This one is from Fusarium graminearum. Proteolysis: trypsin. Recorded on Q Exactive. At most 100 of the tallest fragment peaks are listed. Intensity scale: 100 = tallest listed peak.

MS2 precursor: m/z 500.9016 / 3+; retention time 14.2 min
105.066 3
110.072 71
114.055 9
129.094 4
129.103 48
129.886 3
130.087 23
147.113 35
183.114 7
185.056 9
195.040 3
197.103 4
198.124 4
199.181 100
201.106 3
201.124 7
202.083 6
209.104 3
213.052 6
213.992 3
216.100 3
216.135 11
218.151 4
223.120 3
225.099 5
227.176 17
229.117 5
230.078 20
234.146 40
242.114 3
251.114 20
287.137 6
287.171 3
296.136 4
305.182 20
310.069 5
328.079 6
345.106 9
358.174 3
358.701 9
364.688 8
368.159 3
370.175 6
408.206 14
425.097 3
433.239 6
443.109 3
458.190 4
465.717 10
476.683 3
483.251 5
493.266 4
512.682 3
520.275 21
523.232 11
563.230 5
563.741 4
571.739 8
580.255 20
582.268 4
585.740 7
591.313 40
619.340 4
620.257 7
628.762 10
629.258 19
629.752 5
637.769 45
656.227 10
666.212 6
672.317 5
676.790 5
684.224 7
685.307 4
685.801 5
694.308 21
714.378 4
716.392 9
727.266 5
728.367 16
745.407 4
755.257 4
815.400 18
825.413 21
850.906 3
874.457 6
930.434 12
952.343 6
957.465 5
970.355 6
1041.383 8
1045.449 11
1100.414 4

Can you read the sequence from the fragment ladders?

The neutral mass calculated from the precursor m/z 500.9016 and charge 3+ is 1499.683 Da.

y ions, from the C-terminus, starting at water plus a proton (19.018):
y1 147.113: +128.095 = K
y2 234.146: +87.033 = S
y3 305.182: +71.036 = A
y4 433.239: +128.057 = Q
y5 520.275: +87.036 = S
y6 591.313: +71.038 = A
y7 728.367: +137.054 = H
y8 815.400: +87.033 = S
y9 930.434: +115.034 = D
y10 1045.449: +115.015 = D
Intact peptide (MH+) less the final y ion: 455.24 = a gap that this step does not resolve

Partial sequence: (455.24 Da)DDSHASQASK.

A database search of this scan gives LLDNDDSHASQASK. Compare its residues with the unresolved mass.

455.24 Da is LLDN, whose residues add up to 455.238.
Total: 1499.685 Da calculated, 1499.683 Da from the precursor.

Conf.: 99%
Peak assignments:
147.113 y1 +K
234.146 y2 +S
305.182 y3 +A
433.239 y4 +Q
520.275 y5 +S
591.313 y6 +A
728.367 y7 +H
364.688 y7^2
815.400 y8 +S
408.206 y8^2
930.434 y9 +D
465.717 y9^2
1045.449 y10 +D
523.232 y10^2
580.255 y11^2 +N
637.769 y12^2 +D
694.308 y13^2 +L
227.176 b2 +LL
129.103 y1-H2O
130.087 y1-NH3
216.135 y2-H2O
287.171 y3-H2O
571.739 y11-NH3^2
628.762 y12-H2O^2
629.258 y12-NH3^2
685.307 y13-H2O^2
685.801 y13-NH3^2
199.181 a2
197.103 int. SH-CO
201.124 int. LD-CO
202.083 int. DN-CO
209.104 int. HA
216.100 int. SQ
225.099 int. SH
229.117 int. LD
230.078 int. DN
287.137 int. ASQ
296.136 int. SHA
345.106 int. DND
358.174 int. ASQA
458.190 int. LDND
110.072 immonium H